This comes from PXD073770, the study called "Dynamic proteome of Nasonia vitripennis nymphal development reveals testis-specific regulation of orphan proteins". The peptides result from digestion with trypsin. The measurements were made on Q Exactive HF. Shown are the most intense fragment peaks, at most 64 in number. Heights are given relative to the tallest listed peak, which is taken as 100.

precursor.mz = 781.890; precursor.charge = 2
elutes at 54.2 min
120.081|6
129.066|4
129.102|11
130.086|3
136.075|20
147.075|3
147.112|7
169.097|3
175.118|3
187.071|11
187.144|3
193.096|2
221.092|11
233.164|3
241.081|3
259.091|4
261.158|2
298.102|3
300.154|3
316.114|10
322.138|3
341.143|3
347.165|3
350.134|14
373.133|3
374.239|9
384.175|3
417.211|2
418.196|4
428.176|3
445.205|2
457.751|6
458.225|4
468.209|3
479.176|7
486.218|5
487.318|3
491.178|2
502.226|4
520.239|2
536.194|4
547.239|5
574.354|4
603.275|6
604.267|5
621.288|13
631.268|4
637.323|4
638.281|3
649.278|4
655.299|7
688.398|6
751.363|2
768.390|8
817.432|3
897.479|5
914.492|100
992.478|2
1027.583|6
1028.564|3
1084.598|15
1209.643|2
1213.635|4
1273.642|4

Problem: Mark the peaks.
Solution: 147.112 y1 | 374.239 y3 | 487.318 y4 | 574.354 y5 | 688.398 y6 | 817.432 y7 | 914.492 y8 | 457.751 y8 2+ | 1027.583 y9 | 1084.598 y10 | 1213.635 y11 | 221.092 b2 | 350.134 b3 | 479.176 b4 | 536.194 b5 | 649.278 b6 | 129.102 y1-H2O | 130.086 y1-NH3 | 631.268 b6-H2O | 193.096 a2 | 322.138 a3 | 621.288 a6 | 187.071 int GE | 241.081 int EE-H2O | 259.091 int EE | 298.102 int GEE-H2O | 300.154 int EGL | 316.114 int GEE | 341.143 int PEN | 373.133 int GEEG | 428.176 int PENS | 655.299 int PENSIN | 136.075 Y immonium

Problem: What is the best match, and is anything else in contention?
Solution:
1. YGEEGLPENSINIK - 99%

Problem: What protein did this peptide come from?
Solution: glutamate synthase (NADH) (A0A7M7QRP9), residues 1312 to 1325; the same sequence is also encoded elsewhere (other genes: 2).

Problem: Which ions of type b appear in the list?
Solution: b2, b3, b4, b5 and b6.

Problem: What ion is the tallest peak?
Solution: mz=914.492; ion=y8; description=the last 8 residues (PENSINIK), charge 1+

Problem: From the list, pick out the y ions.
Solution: y1, y3, y4, y5, y6, y7, y8, y9, y10 and y11.